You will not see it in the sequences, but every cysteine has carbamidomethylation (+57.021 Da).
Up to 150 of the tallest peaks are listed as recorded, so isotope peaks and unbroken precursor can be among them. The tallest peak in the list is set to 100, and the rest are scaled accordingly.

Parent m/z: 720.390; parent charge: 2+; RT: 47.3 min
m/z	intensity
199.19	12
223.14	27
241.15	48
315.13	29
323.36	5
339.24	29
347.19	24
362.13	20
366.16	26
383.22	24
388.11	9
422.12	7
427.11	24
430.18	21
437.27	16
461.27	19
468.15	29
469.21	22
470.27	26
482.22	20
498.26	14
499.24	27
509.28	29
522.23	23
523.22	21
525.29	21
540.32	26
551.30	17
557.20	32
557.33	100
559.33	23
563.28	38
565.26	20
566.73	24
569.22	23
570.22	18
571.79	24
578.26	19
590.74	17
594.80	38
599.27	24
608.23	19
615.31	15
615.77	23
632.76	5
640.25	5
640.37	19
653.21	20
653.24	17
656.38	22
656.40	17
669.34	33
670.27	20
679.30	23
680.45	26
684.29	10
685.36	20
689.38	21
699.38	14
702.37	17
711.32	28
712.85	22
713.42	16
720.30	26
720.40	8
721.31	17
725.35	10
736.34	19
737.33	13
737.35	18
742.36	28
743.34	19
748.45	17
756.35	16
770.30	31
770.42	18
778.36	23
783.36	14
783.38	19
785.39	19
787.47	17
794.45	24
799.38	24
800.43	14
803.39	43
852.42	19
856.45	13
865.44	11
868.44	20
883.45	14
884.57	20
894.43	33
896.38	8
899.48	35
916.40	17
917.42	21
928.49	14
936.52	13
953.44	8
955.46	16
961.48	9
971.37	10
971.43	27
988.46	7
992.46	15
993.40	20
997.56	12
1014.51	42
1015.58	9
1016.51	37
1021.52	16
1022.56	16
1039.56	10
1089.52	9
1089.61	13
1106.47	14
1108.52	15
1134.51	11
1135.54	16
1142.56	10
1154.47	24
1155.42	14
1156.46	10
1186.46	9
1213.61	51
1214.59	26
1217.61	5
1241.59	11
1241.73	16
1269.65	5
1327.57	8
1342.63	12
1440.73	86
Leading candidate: IIAQDADGVPVDVK
Match confidence: very strong, 99%
PTMs: none; Calculated mass: 1438.7668 Da; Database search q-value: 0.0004; Residues whose order the peaks leave open: A6-D7, P10-K14
Annotation:
m/z 557.33: y(5)
m/z 656.40: y(6)
m/z 713.42: y(7)
m/z 899.48: y(9)
m/z 1014.51: y(10)
m/z 1142.56: y(11)
m/z 571.79: y(11)^2
m/z 1213.61: y(12)
m/z 883.45: b(9)
m/z 499.24: y(10)-NH3^2
m/z 563.28: y(11)-NH3^2
m/z 865.44: b(9)-H2O

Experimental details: The proteins underwent trypsin digestion. The instrument was timsTOF Pro.